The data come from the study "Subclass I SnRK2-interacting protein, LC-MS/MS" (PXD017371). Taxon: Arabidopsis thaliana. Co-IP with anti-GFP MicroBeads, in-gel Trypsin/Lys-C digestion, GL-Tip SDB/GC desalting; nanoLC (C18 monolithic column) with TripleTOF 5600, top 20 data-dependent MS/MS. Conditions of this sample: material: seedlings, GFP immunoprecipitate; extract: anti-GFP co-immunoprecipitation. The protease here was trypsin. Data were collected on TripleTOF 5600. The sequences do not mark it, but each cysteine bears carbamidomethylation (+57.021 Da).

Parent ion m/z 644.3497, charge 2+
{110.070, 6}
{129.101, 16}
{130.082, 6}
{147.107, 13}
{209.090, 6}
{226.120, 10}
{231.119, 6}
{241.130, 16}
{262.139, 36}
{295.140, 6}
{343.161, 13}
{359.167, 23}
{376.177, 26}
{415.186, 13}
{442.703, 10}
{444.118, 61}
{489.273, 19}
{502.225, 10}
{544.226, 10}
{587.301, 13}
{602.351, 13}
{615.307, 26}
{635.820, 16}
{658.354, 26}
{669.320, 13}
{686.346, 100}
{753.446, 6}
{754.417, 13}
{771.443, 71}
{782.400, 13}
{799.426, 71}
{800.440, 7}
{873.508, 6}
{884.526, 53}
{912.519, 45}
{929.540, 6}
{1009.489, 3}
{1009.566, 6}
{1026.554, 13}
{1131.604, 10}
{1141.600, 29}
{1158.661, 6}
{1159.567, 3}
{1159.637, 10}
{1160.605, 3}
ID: REESLALINDK
Est. probability: 99%
Modifications: none
Formula: C54H94N16O20
Monoisotopic mass: 1286.6830 Da
Bond coverage: 9 of 10
Residues the ladder does not order: none
Peak annotations: 686.346 (b6); 799.426 (b7); 912.519 (b8); 262.139 (y2); 1141.600 (b10); 658.354 (a6); 376.177 (y3); 615.307 (b5); 489.273 (y4); 129.101 (y1-H2O); 343.161 (IND internal); 415.186 (b3); 602.351 (y5); 669.320 (b6-NH3); 782.400 (b7-NH3); 1026.554 (b9); 502.225 (b4); 1131.604 (y10); 873.508 (y8)